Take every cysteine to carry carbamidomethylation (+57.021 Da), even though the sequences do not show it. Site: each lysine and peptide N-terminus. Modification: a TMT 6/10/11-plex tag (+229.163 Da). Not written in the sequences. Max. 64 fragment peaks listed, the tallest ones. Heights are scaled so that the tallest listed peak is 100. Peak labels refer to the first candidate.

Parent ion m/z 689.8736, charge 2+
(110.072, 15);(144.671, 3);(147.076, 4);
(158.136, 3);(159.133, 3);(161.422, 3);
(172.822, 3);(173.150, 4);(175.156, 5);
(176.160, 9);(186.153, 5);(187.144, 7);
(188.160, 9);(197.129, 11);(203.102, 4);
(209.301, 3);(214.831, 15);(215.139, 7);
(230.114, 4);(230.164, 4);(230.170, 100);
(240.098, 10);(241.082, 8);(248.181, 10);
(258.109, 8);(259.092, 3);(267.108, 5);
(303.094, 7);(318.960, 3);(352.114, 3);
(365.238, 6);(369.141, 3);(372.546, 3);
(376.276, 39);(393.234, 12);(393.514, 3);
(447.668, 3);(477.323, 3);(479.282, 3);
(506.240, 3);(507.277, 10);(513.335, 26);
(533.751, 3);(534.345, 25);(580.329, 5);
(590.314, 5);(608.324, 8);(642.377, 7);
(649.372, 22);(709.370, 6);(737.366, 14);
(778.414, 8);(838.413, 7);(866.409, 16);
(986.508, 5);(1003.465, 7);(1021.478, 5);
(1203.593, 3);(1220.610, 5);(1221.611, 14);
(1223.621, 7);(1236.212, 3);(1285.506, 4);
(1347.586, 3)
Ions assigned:
  376.276 y1 +K
  513.335 y2 +H
  642.377 y3 +E
  986.508 y6 +NTE
  393.234 b1 +Y
  507.277 b2 +N
  608.324 b3 +T
  737.366 b4 +E
  866.409 b5 +E
  1003.465 b6 +H
  590.314 b3-H2O
  365.238 a1
  479.282 a2
  580.329 a3
  709.370 a4
  838.413 a5
  110.072 Imm-H
  230.170 intact tag
Proposed sequence: YNTEEHK
Confidence: very strong, 98%
Alternatives: nothing close
Protein match: transketolase (PF3D7_0610800, C6KSV3)
Residues: 142-148
Taxon: Plasmodium falciparum
Stretches of unproven order: none

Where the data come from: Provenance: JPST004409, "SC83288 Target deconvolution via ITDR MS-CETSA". Source species: Plasmodium falciparum. Target deconvolution of the antimalarial compound SC83288 in live Plasmodium falciparum using isothermal dose-response mass spectrometry cellular thermal shift assay (ITDR-MS-CETSA). Cells were treated with a 10-point drug concentration range plus DMSO, heated at one of four temperatures (37, 50, 55, 60 °C), and the dose series was multiplexed by TMT labelling and split into 20 high-pH fractions per temperature. Sample conditions: run type: fraction series; material: live cells; treatment: SC83288 dose series and vehicle (DMSO); thermal challenge temperature: 37 °C; TMT channels: 10-point SC83288 concentration range and DMSO; fraction: 8. The proteins were cleaved with trypsin. Peptides were fragmented with HCD and the spectra were recorded on Q Exactive.